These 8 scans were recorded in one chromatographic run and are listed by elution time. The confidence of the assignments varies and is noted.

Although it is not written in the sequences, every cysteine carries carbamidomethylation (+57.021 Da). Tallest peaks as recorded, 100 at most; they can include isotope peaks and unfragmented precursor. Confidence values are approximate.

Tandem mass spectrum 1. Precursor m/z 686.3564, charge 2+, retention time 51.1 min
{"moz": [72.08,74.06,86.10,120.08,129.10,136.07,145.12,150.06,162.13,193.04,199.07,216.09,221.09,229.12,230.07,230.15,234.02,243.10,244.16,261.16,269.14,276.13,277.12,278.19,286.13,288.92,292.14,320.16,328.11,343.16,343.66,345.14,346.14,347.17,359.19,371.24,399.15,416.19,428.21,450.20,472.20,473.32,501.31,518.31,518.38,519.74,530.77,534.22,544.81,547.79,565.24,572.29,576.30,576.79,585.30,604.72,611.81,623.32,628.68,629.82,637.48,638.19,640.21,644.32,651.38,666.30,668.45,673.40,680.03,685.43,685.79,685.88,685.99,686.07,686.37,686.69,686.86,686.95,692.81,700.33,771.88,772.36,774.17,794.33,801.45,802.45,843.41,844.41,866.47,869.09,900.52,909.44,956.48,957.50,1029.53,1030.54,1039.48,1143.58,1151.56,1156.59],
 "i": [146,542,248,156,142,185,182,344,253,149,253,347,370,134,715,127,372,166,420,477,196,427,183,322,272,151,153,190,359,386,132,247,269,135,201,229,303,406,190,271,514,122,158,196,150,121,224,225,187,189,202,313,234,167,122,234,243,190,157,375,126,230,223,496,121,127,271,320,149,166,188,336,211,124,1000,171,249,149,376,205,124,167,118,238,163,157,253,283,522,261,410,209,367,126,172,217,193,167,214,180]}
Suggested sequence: [Formyl]-VTGGEVGAASSLAPK - 0.30
Fragment matches: 74.06 (immonium T), 472.20 (b5), 244.16 (y2), 900.52 (y10), 343.16 (b4), 673.40 (y7), 86.10 (immonium L/I), 1143.58 (y13), 801.45 (y9), 72.08 (immonium V), 129.10 (y1-H2O), 229.12 (b2)

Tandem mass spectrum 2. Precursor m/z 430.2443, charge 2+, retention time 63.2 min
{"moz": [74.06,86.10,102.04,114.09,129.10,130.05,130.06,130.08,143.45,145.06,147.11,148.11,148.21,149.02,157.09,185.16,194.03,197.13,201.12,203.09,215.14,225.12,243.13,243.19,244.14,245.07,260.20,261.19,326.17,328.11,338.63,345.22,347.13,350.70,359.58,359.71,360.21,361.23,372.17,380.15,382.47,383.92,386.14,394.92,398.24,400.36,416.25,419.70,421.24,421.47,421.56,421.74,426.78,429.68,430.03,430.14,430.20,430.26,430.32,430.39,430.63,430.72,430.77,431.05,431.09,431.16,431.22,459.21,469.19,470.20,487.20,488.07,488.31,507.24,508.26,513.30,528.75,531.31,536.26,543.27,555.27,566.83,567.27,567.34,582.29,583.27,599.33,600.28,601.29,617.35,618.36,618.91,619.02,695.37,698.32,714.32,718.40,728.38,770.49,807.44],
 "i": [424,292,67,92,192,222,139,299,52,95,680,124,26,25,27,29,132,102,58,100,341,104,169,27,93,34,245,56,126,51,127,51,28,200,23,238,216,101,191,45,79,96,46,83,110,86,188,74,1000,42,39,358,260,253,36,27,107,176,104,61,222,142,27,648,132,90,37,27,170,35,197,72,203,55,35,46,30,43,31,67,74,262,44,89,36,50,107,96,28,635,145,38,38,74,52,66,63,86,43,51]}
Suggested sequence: [Formyl]-LTEDILK - 0.70; or LT[Formyl]EDILK - 0.10; or ELEDILK - 0.05
Fragment matches for the first candidate: 421.24 (prec-H2O++), 147.11 (y1), 617.35 (y5), 74.06 (immonium T), 421.74 (prec-NH3++), 215.14 (a2), 86.10 (immonium L/I), 260.20 (y2), 488.31 (y4), 350.70 (y6-H2O++), 487.20 (b4), 129.10 (y1-H2O), 372.17 (b3), 469.19 (b4-H2O), 243.13 (b2), 618.36 (y5 isotope), 148.11 (y1 isotope), 599.33 (y5-H2O), 225.12 (b2-H2O), 600.28 (b5), 114.09 (a1), 695.37 (b6-H2O), 718.40 (y6), 245.07 (int(ED))

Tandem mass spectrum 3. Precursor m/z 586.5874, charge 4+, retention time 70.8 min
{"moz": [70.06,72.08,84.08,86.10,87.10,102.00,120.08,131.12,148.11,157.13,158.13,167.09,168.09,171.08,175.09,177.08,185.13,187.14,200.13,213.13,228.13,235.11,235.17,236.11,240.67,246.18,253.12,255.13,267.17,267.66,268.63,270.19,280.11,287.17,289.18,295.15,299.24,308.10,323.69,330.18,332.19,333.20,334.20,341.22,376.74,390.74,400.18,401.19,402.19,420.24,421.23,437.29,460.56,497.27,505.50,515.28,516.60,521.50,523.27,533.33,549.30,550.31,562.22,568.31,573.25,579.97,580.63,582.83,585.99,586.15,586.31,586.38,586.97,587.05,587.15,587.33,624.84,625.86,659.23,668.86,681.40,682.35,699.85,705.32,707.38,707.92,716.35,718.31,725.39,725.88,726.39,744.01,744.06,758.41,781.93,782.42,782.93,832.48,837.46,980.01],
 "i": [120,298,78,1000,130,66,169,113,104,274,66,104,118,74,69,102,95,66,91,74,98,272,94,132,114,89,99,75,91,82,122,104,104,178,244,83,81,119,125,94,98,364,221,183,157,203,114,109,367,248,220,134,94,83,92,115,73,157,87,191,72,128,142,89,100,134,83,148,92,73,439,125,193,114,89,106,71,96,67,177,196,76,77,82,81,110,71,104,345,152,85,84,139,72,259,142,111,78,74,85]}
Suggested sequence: IRLPSNVLNSPEKDFVISSVK picked at isotope +1 - 0.50
Fragment matches: 86.10 (immonium L/I), 725.39 (y13++), 72.08 (immonium V), 781.93 (y14++), 420.24 (y4), 390.74 (b7++), 681.40 (b6), 533.33 (y5), 120.08 (immonium F), 725.88 (y13++ isotope), 782.42 (y14++ isotope), 87.10 (immonium L/I isotope), 70.06 (immonium P), 240.67 (b4++), 782.93 (y14++ 2nd isotope), 270.19 (b2), 332.19 (b6-H2O++), 267.17 (y5++), 246.18 (y2), 624.84 (y11++)

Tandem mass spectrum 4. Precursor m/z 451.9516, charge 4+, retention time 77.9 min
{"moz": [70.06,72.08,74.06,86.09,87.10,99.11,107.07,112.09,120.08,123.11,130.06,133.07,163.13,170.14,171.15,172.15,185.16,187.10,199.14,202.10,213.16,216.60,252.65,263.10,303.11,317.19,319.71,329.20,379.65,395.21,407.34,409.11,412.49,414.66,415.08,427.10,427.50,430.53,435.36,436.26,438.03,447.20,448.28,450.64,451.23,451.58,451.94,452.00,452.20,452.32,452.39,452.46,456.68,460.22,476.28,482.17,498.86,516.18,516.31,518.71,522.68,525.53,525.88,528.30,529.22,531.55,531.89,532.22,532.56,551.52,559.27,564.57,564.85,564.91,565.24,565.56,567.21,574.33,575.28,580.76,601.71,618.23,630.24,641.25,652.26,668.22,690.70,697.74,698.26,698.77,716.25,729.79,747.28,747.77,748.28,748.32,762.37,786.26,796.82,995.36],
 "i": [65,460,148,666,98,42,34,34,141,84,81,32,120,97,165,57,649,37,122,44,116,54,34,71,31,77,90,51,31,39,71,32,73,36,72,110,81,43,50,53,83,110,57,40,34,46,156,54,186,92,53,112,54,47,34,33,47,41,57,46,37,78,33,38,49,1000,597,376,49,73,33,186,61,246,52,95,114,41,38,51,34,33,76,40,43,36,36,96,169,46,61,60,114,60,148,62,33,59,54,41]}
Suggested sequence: no peptide assigned

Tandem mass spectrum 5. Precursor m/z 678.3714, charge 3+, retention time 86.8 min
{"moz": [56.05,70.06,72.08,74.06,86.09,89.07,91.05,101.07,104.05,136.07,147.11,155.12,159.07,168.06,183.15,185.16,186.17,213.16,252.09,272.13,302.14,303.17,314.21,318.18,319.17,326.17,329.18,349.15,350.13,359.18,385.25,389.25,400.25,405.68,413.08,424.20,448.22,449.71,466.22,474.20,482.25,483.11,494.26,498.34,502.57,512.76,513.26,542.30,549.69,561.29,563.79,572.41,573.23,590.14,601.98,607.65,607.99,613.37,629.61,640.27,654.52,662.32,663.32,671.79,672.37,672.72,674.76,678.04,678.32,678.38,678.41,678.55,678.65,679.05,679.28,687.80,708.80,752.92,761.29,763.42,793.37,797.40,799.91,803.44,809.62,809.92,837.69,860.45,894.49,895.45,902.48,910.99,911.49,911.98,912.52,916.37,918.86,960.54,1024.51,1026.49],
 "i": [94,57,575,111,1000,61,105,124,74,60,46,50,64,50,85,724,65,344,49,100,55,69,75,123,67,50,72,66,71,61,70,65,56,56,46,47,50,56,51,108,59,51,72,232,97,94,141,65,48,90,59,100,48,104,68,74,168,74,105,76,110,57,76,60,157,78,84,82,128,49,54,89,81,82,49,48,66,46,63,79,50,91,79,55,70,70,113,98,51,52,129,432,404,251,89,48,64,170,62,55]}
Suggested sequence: LVTGGTENHLVLWDLRPL - 0.55
Fragment matches: 86.09 (immonium L/I), 185.16 (a2), 72.08 (immonium V), 910.99 (y16++), 911.49 (y16++ isotope), 213.16 (b2), 498.34 (y4), 672.37 (prec-H2O+++), 902.48 (y16-NH3++), 74.06 (immonium T), 860.45 (y15++), 561.29 (b11++), 912.52 (y7), 314.21 (b3), 613.37 (y5), 385.25 (y3), 186.17 (a2 isotope), 159.07 (int(TG)), 70.06 (immonium P), 803.44 (y13++), 894.49 (b16-NH3++), 678.38 (prec+++), 752.92 (y12++)

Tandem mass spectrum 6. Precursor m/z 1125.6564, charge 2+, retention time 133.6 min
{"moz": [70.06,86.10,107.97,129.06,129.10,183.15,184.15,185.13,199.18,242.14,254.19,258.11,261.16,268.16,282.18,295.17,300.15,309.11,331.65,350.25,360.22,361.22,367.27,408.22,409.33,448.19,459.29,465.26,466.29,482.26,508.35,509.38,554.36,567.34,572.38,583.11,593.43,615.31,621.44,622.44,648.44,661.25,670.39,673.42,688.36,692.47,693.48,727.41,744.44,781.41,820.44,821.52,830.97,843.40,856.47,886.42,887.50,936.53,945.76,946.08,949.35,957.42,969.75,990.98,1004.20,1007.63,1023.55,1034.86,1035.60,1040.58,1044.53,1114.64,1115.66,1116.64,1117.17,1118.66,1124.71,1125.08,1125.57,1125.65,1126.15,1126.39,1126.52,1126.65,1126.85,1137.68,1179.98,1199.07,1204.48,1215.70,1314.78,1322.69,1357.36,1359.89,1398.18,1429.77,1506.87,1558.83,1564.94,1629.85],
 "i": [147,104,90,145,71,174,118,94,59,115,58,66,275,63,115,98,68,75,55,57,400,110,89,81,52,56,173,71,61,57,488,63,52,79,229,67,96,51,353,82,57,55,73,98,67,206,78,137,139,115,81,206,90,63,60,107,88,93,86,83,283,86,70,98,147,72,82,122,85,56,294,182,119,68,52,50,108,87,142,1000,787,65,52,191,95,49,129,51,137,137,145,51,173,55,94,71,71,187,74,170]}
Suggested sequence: no reliable match

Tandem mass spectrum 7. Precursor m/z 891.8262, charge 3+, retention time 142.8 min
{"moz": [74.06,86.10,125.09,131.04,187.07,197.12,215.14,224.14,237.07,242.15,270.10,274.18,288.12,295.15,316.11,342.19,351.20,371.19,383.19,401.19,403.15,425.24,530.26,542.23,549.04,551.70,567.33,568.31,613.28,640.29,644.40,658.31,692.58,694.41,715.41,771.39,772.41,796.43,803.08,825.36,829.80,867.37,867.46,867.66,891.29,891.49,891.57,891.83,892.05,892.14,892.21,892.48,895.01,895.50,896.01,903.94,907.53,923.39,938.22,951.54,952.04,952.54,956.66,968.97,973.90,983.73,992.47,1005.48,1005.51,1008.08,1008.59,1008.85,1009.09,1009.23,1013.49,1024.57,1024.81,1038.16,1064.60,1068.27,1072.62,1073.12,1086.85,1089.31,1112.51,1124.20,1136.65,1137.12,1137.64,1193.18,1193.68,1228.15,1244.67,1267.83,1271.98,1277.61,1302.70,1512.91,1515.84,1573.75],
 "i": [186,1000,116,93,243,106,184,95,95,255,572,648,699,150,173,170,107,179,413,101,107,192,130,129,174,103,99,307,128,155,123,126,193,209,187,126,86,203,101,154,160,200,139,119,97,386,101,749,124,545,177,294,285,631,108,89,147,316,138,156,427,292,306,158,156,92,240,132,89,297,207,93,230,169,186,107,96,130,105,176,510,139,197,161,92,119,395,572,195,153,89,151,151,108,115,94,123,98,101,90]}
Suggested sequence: DATIEQLLPIFLSLLKDEFPDVR picked at isotope +1 - 0.90
Formula: C124H198N28O37 | Theoretical neutral mass: 2671.4473 Da | Cleavages seen: 8 of 22
Fragment matches: 86.10 (immonium L/I), 891.83 (prec+++ isotope), 288.12 (b3), 274.18 (y2), 895.50 (y15++ isotope), 270.10 (b3-H2O), 952.04 (y16++ isotope), 383.19 (b4-H2O), 1136.65 (y19++), 891.49 (prec+++), 1008.08 (y17++), 895.01 (y15++), 187.07 (b2), 951.54 (y16++), 640.29 (b6-H2O), 1193.18 (y20++), 867.46 (b8-NH3), 658.31 (b6), 771.39 (b7), 1005.51 (y8), 1193.68 (y20++ isotope)

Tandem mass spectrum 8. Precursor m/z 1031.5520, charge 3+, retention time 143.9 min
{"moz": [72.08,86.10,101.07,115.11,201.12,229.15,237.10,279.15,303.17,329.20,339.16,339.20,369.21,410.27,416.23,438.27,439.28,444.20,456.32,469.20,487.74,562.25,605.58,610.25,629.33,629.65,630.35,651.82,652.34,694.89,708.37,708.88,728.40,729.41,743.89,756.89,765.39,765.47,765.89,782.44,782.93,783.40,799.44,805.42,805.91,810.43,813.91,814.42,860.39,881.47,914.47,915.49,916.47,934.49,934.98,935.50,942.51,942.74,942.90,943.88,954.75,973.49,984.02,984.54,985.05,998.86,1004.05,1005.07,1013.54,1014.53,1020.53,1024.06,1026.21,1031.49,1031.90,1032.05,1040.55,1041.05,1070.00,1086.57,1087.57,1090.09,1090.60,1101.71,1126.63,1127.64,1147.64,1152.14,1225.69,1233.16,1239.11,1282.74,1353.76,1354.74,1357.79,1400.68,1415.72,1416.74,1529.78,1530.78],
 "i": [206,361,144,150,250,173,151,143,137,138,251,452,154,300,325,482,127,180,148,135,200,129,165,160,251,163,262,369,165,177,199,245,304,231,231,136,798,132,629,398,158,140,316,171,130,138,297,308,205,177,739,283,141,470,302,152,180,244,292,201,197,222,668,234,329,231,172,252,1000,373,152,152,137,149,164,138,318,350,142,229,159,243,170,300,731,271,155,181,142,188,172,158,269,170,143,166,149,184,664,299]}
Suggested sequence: none found

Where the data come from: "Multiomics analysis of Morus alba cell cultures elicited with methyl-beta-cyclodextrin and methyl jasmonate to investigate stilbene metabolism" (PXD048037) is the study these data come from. Sample origin: Morus alba. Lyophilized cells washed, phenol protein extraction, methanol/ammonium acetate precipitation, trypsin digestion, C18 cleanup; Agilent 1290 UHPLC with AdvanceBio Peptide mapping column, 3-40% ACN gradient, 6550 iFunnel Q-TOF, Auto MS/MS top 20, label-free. Conditions of this sample: material: suspension culture cells; extract: total protein, phenol extraction, tryptic digest; time: 48 h. The digest was prepared with trypsin. The peptide ions were fragmented by CID; the mass spectrometer was 6550 iFunnel Q-TOF LC/MS.